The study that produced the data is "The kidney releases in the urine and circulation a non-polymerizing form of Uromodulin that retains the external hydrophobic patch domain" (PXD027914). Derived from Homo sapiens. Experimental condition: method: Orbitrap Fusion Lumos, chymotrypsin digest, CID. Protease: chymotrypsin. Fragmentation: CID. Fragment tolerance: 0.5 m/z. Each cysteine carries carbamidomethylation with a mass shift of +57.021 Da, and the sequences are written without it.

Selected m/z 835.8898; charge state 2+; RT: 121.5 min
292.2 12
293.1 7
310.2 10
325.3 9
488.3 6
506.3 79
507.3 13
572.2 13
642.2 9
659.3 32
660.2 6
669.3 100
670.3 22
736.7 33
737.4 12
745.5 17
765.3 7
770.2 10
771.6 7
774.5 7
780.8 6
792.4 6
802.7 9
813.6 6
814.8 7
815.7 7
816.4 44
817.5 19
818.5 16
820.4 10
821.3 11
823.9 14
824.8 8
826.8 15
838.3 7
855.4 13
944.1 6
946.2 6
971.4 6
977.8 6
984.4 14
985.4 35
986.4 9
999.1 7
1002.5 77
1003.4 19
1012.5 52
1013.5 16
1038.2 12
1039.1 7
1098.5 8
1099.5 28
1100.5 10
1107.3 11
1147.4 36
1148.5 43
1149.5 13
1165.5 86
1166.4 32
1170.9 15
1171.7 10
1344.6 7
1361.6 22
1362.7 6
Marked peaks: 669.3 y5; 1165.5 b10; 506.3 y4; 1002.5 b9; 1012.5 y8; 816.4 y6; 1148.5 b10-NH3; 985.4 b9-NH3; 659.3 b6; 1166.4 b10 M+1; 1099.5 y9; 670.3 y5 M+1; 1361.6 b12; 817.5 y6 M+1; 1003.4 b9 M+1; 1013.5 y8 M+1; 826.8 precursor-H2O^2; 984.4 b9-H2O; 572.2 b5; 507.3 y4 M+1; 855.4 b8; 1149.5 b10-NH3 M+1; 292.2 y2-H2O; 310.2 y2; 1100.5 y9 M+1; 986.4 b9-NH3 M+1; 642.2 b6-NH3; 325.3 b3-H2O; 1344.6 b12-NH3; 838.3 b8-NH3; 1362.7 b12 M+1; 660.2 b6 M+1; 488.3 y4-H2O
Sequences that fit:
* DINDNSPVFYPVQY 0.90
Mass error: +1.6 ppm
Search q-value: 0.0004
Protein: Protocadherin Fat 4 (FAT4, Q6V0I7)
Protein positions: 681-694
Organism: Homo sapiens
Residues the ladder does not order: D1-N5, P7-V8, P11-V12, Q13-Y14